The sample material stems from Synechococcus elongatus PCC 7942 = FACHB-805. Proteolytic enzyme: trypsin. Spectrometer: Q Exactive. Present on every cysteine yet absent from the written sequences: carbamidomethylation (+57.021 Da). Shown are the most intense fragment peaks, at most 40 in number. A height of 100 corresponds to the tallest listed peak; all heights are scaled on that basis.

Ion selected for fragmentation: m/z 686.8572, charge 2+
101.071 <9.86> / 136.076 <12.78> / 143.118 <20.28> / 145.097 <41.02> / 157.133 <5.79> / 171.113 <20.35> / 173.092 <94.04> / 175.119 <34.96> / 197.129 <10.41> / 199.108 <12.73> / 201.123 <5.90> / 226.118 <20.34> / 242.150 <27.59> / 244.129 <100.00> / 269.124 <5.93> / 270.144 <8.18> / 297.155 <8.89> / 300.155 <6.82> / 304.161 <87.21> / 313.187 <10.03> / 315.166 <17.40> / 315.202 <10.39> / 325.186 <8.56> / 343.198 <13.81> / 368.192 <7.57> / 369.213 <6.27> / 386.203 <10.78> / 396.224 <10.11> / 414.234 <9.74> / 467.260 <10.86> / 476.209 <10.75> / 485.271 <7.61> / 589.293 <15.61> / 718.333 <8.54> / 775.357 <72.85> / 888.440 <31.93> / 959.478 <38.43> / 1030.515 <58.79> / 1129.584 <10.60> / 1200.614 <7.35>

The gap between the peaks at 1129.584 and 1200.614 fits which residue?
The separation is 71.030, consistent with alanine (A) at residue mass 71.037.

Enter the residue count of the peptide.
A total of 14 residues.

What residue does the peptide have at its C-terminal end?
Arginine (R)

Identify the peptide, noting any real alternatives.
TAAVAALGELGDER [99%]

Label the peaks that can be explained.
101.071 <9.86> ? / 136.076 <12.78> ? / 143.118 <20.28> AV-CO internal / 145.097 <41.02> a2 / 157.133 <5.79> ? / 171.113 <20.35> AV internal / 173.092 <94.04> b2 / 175.119 <34.96> y1 / 197.129 <10.41> ? / 199.108 <12.73> ? / 201.123 <5.90> ? / 226.118 <20.34> b3-H2O / 242.150 <27.59> AAV internal / 244.129 <100.00> b3 / 269.124 <5.93> ? / 270.144 <8.18> ? / 297.155 <8.89> ? / 300.155 <6.82> LGE internal / 304.161 <87.21> y2 / 313.187 <10.03> AAVA internal / 315.166 <17.40> ? / 315.202 <10.39> a4 / 325.186 <8.56> b4-H2O / 343.198 <13.81> b4 / 368.192 <7.57> ? / 369.213 <6.27> ? / 386.203 <10.78> ? / 396.224 <10.11> b5-H2O / 414.234 <9.74> b5 / 467.260 <10.86> b6-H2O / 476.209 <10.75> y4 / 485.271 <7.61> b6 / 589.293 <15.61> y5 / 718.333 <8.54> y6 / 775.357 <72.85> y7 / 888.440 <31.93> y8 / 959.478 <38.43> y9 / 1030.515 <58.79> y10 / 1129.584 <10.60> y11 / 1200.614 <7.35> y12

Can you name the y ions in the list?
y1, y2, y4, y5, y6, y7, y8, y9, y10, y11 and y12.

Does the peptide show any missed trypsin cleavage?
No site was missed.